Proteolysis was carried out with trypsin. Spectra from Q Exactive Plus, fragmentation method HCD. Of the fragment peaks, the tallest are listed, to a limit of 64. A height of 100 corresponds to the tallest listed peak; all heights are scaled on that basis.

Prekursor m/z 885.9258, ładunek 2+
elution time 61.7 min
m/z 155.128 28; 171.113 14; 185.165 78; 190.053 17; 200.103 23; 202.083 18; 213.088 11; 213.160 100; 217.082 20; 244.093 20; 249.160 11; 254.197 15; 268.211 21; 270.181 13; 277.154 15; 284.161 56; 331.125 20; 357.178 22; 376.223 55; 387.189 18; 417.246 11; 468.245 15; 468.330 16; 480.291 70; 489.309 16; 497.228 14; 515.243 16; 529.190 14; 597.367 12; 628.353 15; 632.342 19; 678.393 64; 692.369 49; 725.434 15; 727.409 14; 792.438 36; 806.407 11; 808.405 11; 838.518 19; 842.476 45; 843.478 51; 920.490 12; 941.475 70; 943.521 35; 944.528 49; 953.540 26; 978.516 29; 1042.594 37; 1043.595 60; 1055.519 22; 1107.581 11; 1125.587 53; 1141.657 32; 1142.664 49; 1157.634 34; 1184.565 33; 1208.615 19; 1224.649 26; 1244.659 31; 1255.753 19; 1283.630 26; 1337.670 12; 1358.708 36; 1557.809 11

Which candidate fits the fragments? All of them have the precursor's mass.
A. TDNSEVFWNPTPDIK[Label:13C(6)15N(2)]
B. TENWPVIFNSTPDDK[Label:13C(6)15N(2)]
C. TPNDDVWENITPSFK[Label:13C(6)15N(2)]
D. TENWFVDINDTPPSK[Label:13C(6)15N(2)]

Option A. The b and y ions that match come to 10 for A, 1 for B, 1 for C and 1 for D.

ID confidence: confident
Ion assignments:
- 155.128: y1
- 217.082: b2
- 268.211: y2
- 331.125: b3
- 480.291: y4
- 529.190: b5-H2O
- 678.393: y6
- 792.438: y7
- 978.516: y8
- 1107.581: y9-H2O
- 1125.587: y9
- 1224.649: y10